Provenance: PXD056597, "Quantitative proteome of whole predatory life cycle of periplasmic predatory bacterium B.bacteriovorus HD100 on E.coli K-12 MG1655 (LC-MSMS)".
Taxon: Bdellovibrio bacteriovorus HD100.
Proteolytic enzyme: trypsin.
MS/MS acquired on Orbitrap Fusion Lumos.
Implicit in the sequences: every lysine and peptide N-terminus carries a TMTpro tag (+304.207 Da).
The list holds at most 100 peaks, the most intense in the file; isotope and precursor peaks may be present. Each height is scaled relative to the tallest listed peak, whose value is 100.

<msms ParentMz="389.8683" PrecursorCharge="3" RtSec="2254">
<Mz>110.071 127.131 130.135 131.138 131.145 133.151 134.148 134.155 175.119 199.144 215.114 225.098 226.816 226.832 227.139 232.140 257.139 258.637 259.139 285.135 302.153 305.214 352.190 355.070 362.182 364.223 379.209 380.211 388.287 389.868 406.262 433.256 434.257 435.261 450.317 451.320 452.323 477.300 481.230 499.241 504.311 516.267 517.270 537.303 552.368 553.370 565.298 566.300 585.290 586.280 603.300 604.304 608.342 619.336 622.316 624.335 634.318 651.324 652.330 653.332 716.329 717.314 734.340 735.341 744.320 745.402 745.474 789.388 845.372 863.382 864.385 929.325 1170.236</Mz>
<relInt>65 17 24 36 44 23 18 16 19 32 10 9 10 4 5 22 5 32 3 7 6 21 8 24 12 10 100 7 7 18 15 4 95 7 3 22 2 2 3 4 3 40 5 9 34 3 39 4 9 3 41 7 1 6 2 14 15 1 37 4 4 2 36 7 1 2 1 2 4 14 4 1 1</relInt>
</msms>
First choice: EMSHFGR
Conf.: 99%
Mods: only the fixed ones
Backbone bonds with an ion: 6 of 6
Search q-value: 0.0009
Protein match: Serine protease/subtilase (Bd1283, Q6MNH2)
Location: 437-443
Species: Bdellovibrio bacteriovorus
Neutral mass: 1166.583 Da
Residues the ladder does not order: none
Fragment ions: y3 at 379.209, b1 at 434.257, imm(H) at 110.071, reporter ion at 131.145, y5 at 603.300, y4 at 516.267, b2 at 565.298, b3 at 652.330, reporter ion at 131.138, y6 at 734.340, y4++ at 258.637, reporter ion at 130.135, reporter ion at 133.151, y2 at 232.140, whole tag at 305.214, y1 at 175.119, p+++ at 389.868, reporter ion at 134.148, reporter ion at 127.131, reporter ion at 134.155, a1 at 406.262, b3-H2O at 634.318, a3 at 624.335, y3-NH3 at 362.182, y2-NH3 at 215.114, internal SH at 225.098, y5-H2O at 585.290, a2 at 537.303, internal HF at 285.135, y6 M+1 at 735.341, b1 M+1 at 435.261, y5 M+1 at 604.304, y3 M+1 at 380.211, y5++ at 302.153, y4 M+1 at 517.270, internal HF-CO at 257.139, b2 M+1 at 566.300, y4-NH3 at 499.241, y6-H2O at 716.329, b3 M+1 at 653.332, y4++ M+1 at 259.139, y6-NH3 at 717.314, b4 at 789.388